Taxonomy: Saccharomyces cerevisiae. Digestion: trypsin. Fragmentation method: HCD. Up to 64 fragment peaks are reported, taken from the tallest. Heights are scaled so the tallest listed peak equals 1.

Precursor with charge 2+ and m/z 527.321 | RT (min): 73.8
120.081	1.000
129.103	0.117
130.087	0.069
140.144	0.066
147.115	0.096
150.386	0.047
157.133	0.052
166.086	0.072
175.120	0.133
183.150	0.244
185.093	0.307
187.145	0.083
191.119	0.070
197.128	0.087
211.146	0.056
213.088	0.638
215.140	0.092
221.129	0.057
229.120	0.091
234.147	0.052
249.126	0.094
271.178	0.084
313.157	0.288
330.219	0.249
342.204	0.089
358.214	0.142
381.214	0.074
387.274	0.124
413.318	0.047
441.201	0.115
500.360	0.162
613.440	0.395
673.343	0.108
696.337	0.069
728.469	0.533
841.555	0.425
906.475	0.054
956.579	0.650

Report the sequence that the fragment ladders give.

Precursor m/z 527.321 at 2+ works out to 1052.627 Da neutral mass.

For the y series, read from the C-terminus and start from water plus a proton (19.018):
y1 175.120: +156.102 = R
y3 387.274: +212.154 = possibly L/I + V
y4 500.360: +113.086 = L/I
y5 613.440: +113.080 = L/I
y6 728.469: +115.029 = D
y7 841.555: +113.086 = L/I
y8 956.579: +115.024 = D
The last y ion falls 97.06 short of MH+, which corresponds to P

b-ion series, N-terminus onward, starting at 1.007 (a proton):
b2 213.088: +212.081 = possibly D + P
b4 441.201: +228.113 = possibly D + L/I, or E + V, or M + P

Together the steps give PDLDLL{212.154}R, with each open stretch written as its mass. Mass does not tell L from I, so L stands for either.

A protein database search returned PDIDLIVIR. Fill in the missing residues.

212.154 Da is VI, whose residues add up to 212.152.
Calculated mass 1052.623 Da; observed 1052.627 Da.

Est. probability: 0.99
Annotated peaks:
y1	175.120
y3	387.274
y4	500.360
y5	613.440
y6	728.469
y7	841.555
y8	956.579
b2	213.088
b4	441.201
y2-NH3	271.178
a2	185.093
internal-DI	229.120
internal-IDL	342.204